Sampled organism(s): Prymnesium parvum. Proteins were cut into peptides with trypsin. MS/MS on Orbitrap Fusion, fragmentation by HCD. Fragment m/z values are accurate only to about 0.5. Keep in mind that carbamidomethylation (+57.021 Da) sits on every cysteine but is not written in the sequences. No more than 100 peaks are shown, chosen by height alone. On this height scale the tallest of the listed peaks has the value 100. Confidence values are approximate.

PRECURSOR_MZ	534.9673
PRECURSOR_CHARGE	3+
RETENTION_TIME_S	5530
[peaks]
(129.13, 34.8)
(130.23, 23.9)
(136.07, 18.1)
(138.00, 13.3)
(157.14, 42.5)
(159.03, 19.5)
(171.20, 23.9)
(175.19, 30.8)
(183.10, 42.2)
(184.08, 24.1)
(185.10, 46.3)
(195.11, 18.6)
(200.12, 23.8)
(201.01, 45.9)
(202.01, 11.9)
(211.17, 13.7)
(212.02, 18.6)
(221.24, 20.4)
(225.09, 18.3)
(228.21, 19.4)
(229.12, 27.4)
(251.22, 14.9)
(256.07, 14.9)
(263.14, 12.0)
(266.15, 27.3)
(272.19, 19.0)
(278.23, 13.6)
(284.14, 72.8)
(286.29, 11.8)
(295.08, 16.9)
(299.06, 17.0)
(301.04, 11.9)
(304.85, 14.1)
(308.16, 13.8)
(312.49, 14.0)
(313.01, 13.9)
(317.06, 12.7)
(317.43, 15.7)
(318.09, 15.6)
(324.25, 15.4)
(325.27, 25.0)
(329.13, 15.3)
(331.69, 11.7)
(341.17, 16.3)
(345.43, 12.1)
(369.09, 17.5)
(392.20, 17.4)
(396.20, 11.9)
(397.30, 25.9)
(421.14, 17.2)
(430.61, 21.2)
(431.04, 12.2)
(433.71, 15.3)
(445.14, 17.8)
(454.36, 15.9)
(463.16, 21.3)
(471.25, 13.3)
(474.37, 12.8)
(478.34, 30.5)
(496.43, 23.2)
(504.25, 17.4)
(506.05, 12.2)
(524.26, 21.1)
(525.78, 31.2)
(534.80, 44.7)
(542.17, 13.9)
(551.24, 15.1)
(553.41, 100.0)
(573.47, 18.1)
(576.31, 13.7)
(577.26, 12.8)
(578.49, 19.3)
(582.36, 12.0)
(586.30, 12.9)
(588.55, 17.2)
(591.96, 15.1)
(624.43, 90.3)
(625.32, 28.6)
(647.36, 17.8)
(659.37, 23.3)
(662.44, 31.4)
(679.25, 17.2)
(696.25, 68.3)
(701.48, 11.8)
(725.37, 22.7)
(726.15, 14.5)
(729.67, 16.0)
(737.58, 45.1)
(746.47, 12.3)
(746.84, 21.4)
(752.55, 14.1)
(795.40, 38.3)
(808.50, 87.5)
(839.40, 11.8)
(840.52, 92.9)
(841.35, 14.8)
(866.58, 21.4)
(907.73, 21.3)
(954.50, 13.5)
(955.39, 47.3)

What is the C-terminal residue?
Lysine, symbol K.

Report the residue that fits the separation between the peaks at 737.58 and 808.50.
Here the gap is 70.92, a match for alanine (A) with its residue mass of 71.04.

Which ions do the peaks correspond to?
mz,ion
284.14,y2+ +HK
397.30,y3+ +L
496.43,y4+ +V
553.41,y5+ +G
624.43,y6+ +A
737.58,y7+ +L
808.50,y8+ +A
454.36,y9++ +V
325.27,b3+ +NPI
795.40,b9+
433.71,b10++ +A
525.78,b12++ +LA
129.13,y1-H2O+
266.15,y2-H2O+
478.34,y4-H2O+
195.11,b2-NH3+
308.16,b3-NH3+
551.24,b6-NH3+
696.25,y15++ or b8+

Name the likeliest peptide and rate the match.
1. NPIGDAGAVALAGVLHK, probability 99%

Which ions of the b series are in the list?
b3, b9, b10 and b12.

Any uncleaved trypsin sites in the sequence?
None.

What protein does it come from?
Uncharacterized protein (AB1Y20_005434, A0AB34J694), residues 206 to 222.